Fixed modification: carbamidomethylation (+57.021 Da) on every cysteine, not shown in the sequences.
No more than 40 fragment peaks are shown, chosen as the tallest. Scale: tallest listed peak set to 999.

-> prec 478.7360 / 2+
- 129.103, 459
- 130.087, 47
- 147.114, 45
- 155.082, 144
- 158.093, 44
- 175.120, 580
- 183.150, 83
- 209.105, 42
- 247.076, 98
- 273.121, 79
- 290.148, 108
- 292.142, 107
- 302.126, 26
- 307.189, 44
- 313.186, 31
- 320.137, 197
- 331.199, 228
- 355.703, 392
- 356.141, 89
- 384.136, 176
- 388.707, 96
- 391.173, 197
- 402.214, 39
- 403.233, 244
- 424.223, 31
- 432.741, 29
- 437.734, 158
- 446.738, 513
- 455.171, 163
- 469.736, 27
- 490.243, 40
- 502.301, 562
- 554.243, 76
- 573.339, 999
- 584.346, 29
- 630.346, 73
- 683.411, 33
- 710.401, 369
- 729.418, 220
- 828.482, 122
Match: (+27.99)-AM(+15.99)HAVIDR
How sure: 90%
Molecular formula: C39H65N13O13S
Calculated monoisotopic mass: 955.4546 Da
Error: +3.0 ppm
Bonds covered: 6 of 7
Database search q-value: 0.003
Taxon: Arabidopsis thaliana
Order not fixed by the main ion series: A1-M2
Matched peaks: 175.120 -> y1+ | 290.148 -> y2+ | 403.233 -> y3+ | 502.301 -> y4+ | 573.339 -> y5+ | 710.401 -> y6+ | 355.703 -> y6++ | 247.076 -> b2+ | 384.136 -> b3+ | 455.171 -> b4+ | 554.243 -> b5+ | 158.093 -> y1-NH3+ | 273.121 -> y2-NH3+ | 320.137 -> b3-CH4SO+ | 391.173 -> b4-CH4SO+ | 490.243 -> b5-CH4SO+ | 356.141 -> a3+ | 446.738 -> p-CH4SO++ | 469.736 -> p-H2O++ | 209.105 -> int(HA)

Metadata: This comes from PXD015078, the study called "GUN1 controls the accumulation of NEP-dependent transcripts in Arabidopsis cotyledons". organism=Arabidopsis thaliana. The sample: strain: Col-0; genotype: wild type; material: seedlings (cotyledons); treatment: none (no lincomycin); time: 6 days after sowing; extract: soluble protein fraction. Digestion: trypsin. Data were collected on Q Exactive.